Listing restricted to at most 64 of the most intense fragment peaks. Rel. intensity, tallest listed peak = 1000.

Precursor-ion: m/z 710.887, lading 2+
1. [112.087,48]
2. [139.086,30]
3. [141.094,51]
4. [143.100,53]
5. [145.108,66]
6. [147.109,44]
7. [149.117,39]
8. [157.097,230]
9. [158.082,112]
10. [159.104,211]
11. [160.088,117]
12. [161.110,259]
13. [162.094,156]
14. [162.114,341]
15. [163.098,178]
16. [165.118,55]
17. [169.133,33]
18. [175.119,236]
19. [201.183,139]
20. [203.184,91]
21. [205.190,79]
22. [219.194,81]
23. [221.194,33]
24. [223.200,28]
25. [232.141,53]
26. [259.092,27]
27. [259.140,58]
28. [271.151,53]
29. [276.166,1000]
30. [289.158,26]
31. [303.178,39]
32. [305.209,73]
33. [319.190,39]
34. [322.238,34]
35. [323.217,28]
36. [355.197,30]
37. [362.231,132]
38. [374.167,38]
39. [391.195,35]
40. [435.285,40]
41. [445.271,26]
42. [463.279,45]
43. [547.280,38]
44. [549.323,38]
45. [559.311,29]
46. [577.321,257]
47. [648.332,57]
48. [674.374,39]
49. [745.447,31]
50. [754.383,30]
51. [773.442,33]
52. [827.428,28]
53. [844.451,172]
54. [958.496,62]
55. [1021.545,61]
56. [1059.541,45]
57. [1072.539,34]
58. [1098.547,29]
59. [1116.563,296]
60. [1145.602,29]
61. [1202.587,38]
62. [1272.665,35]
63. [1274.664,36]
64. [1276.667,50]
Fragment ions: {"175.119": "y1", "276.166": "y2", "391.195": "y3", "547.280": "y5", "648.332": "y6", "844.451": "y8", "958.496": "y9", "1059.541": "y10", "362.231": "b1", "463.279": "b2", "577.321": "b3", "674.374": "b4", "773.442": "b5", "1145.602": "b9", "259.140": "y2-NH3", "374.167": "y3-NH3", "827.428": "y8-NH3", "445.271": "b2-H2O", "559.311": "b3-H2O", "435.285": "a2", "549.323": "a3", "745.447": "a5", "157.097": "internal GV", "355.197": "internal PVTG", "112.087": "R-NH3 immonium", "305.209": "whole tag"}
Proposed peptide: [iTRAQ8plex]-GTNPVTGVDTR - confident
Modifications: an iTRAQ 8-plex tag on the N-terminus; Formula: C52[13C]7H101N18[15N]O21; Intensity explained: 48%; From protein: Pentapeptide repeat-containing protein (PTTT1_LOCUS52444, A0A8J9XA72); Residues: 93-103; Species: Phaeodactylum tricornutum; Residues the ladder does not order: G7-V8

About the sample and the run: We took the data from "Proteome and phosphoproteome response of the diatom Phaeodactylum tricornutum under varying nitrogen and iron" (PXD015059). The sample under study is from Phaeodactylum tricornutum. Experimental condition: material: cells. The digest was prepared with trypsin. Instrument used: LTQ Orbitrap Velos.